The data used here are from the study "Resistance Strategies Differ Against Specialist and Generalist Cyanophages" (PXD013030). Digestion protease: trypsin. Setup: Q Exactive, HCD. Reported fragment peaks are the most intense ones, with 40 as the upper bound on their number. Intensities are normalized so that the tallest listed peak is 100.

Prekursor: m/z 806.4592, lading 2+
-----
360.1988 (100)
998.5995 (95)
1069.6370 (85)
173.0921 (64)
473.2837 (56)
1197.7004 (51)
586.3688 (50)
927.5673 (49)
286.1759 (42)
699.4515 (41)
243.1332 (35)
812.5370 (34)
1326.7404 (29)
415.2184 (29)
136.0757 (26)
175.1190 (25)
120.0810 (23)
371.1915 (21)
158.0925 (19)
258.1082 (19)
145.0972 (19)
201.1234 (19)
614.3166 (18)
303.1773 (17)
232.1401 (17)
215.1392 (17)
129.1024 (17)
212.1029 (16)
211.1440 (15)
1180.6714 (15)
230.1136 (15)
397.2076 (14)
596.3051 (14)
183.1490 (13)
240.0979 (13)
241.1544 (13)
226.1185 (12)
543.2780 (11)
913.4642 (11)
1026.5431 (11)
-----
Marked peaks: 175.1190 y1 +R, 232.1401 y2 +G, 303.1773 y3 +A, 360.1988 y4 +G, 473.2837 y5 +I, 586.3688 y6 +L, 699.4515 y7 +L, 812.5370 y8 +L, 927.5673 y9 +D, 998.5995 y10 +A, 1069.6370 y11 +A, 1197.7004 y12 +Q, 1326.7404 y13 +E, 173.0921 b2 +TA, 286.1759 b3 +L, 415.2184 b4 +E, 543.2780 b5 +Q, 614.3166 b6 +A, 913.4642 b9 +ADL, 1026.5431 b10 +L, 158.0925 y1-NH3, 1180.6714 y12-NH3, 397.2076 b4-H2O, 596.3051 b6-H2O, 145.0972 a2, 215.1392 internal LE-CO, 230.1136 internal EQ-CO, 240.0979 internal EQ-H2O, 243.1332 internal LE, 258.1082 internal EQ, 371.1915 internal LEQ
Hits:
1. TALEQAADLLLIGAGR - confident
Modifications: none
Elemental formula: C70H122N20O23
Share of listed intensity explained: 87%
Backbone bonds with an ion: 14 of 15